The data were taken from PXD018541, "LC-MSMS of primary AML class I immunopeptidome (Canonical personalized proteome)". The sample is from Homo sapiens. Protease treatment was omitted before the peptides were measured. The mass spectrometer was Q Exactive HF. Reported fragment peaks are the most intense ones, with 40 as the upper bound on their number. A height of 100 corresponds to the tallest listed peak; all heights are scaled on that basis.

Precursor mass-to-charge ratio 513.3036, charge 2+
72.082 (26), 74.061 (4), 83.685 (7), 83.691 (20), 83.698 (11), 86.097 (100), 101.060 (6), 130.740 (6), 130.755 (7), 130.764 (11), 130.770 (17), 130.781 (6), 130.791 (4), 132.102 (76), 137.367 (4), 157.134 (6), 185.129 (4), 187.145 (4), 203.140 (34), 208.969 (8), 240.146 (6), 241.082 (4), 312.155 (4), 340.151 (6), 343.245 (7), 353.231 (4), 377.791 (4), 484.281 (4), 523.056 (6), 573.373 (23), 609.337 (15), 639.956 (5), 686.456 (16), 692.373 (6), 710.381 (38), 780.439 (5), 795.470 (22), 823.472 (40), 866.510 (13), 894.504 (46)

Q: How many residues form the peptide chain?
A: It has 9 residues.

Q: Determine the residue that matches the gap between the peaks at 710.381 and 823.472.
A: For a gap of 113.091, the match is leucine or isoleucine (L/I), with residue mass 113.084.

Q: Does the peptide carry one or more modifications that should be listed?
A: Yes, it is modified: cyclisation to pyroglutamate on the N-terminus.

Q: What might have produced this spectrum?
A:
1. [Gln->pyro-Glu]-QEVLRTLAL, 0.99

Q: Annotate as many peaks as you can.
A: 132.10 -> y1, 203.14 -> y2, 573.37 -> y5, 686.46 -> y6, 241.08 -> b2, 340.15 -> b3, 609.34 -> b5, 710.38 -> b6, 823.47 -> b7, 894.50 -> b8, 185.13 -> y2-H2O, 692.37 -> b6-H2O, 312.16 -> a3, 795.47 -> a7, 866.51 -> a8, 72.08 -> imm V, 74.06 -> imm T, 86.10 -> imm L/I

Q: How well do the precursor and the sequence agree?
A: The calculated m/z equals 513.3031; accordingly, the error equals +0.9 ppm.

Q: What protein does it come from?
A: Rho family-interacting cell polarization regulator 2 (RIPOR2, Q9Y4F9), residues 940 to 948.

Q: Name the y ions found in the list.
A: y1, y2, y5 and y6.

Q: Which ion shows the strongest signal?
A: The peak at m/z 86.097 is imm L/I: the immonium ion of leucine or isoleucine.